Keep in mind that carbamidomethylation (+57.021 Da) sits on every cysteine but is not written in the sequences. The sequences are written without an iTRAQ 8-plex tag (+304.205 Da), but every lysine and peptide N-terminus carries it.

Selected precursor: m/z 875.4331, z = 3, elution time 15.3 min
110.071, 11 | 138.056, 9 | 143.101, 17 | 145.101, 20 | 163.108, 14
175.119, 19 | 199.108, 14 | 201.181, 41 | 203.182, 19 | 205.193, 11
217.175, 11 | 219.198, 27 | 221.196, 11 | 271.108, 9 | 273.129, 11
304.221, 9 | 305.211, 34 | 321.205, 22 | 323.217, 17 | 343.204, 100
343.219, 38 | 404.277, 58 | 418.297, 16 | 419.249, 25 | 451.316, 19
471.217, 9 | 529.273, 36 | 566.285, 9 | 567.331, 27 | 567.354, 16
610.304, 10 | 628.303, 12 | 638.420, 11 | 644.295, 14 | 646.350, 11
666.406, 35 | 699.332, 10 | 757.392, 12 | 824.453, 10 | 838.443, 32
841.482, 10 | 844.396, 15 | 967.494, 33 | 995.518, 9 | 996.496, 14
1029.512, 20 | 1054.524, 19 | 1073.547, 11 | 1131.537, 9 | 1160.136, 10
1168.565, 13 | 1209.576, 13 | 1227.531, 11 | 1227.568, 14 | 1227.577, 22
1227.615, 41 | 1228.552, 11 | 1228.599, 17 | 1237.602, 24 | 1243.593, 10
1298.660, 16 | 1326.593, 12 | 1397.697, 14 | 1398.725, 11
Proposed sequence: VYVGDESNSAAPTGQSIDADPAR 0.99
Chemical formula: C103[13C]7H174N31[15N]O42 | Calculated mass: 2623.2669 Da | Backbone bonds with an ion: 13 of 22 | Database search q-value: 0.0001 | Source protein: Lunapark zinc ribbon domain-containing protein (Ahy_B06g085482, A0A444YUP8) | Organism: Arachis hypogaea | Residues the ladder does not order: G4-E6, S9-A11, P12-T13, G14-S16, A19-D20, P21-A22
Annotated peaks:
175.119  y1
305.211  tag ion
343.204  y3
404.277  b1
471.217  int(PTGQS)
529.273  y5
567.354  b2
638.420  a3
644.295  y6
666.406  b3
757.392  y7
967.494  b6
1029.512  y10
1054.524  b7
1168.565  b8
1209.576  y12-H2O
1227.615  y12
1237.602  b9-H2O
1397.697  b11

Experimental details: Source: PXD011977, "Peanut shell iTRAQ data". Species sampled: Arachis hypogaea. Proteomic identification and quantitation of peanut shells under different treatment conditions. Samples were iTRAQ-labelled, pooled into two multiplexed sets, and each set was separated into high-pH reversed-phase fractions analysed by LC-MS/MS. Sample details: run type: fraction series; material: shell; extract: high-pH reversed-phase peptide fraction; itraq channels: mixed treatment conditions. The proteins had been digested by trypsin. MS used: TripleTOF 5600.